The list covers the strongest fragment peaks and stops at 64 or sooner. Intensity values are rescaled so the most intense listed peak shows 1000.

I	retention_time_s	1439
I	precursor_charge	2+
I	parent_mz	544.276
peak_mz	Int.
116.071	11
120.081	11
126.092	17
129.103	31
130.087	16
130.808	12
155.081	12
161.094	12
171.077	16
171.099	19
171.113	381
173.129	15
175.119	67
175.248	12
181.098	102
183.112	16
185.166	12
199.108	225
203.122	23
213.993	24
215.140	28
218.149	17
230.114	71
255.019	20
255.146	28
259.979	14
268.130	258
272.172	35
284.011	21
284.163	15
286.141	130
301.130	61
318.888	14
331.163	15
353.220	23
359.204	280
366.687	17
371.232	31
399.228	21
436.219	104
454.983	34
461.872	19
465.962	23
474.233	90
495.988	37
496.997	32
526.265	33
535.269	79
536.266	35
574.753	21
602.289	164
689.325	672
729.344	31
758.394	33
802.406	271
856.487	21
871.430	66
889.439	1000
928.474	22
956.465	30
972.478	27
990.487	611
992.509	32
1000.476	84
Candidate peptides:
1. PTSLSQDSPR (prob. 99%)
Mods: none
Formula: C44H74N14O18
Protein match: Protein-glutamine gamma-glutamyltransferase 5 (TGM5, O43548)
Residues: 483-492
Precursor neutral mass: 1086.537 Da
Residues the ladder does not order: none
Annotated peaks:
ion	m/z
y1	175.119
y2	272.172
y3	359.204
y4	474.233
y5	602.289
y6	689.325
y7	802.406
y8	889.439
y9	990.487
b2	199.108
b3	286.141
b4	399.228
b7	729.344
y2-NH3	255.146
y8-H2O	871.430
y8-H2O++	436.219
y9-H2O	972.478
b2-H2O	181.098
b3-H2O	268.130
a2	171.113
a4	371.232
precursor-H2O++	535.269

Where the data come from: Sample from Homo sapiens. Digestion was done with trypsin. Fragmented by HCD.